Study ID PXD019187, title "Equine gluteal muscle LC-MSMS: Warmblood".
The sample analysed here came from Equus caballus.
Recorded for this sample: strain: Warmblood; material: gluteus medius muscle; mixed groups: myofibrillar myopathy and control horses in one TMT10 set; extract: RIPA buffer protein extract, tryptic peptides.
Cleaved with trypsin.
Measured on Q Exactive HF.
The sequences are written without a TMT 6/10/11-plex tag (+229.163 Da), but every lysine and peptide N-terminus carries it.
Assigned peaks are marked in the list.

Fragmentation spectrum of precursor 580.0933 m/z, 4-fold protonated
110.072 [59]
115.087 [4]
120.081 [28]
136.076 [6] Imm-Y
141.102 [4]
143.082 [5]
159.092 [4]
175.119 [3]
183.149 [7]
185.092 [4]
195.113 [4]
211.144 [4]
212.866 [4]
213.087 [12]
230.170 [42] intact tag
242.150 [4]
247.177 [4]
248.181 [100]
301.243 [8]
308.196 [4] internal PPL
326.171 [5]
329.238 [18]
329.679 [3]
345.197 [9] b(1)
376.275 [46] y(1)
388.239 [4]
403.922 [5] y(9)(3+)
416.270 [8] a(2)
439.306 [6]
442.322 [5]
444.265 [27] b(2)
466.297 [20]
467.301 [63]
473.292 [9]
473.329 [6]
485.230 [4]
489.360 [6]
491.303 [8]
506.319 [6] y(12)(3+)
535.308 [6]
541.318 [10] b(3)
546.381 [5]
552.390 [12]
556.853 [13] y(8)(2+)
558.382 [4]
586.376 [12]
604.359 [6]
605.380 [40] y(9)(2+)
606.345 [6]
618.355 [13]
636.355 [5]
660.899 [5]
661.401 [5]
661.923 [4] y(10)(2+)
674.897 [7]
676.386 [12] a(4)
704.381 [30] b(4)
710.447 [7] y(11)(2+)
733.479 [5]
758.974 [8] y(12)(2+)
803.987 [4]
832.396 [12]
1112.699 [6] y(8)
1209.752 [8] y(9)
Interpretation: DVPYPPPLPPAVEAIRK, 98%
Modifications: only the fixed ones
Elemental formula: C104[13C]8H179N23[15N]2O27
Theoretical neutral mass: 2316.3611 Da
Precursor error: -7.3 ppm
Explained intensity: 36%
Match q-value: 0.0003
Precursor neutral mass: 2316.344 Da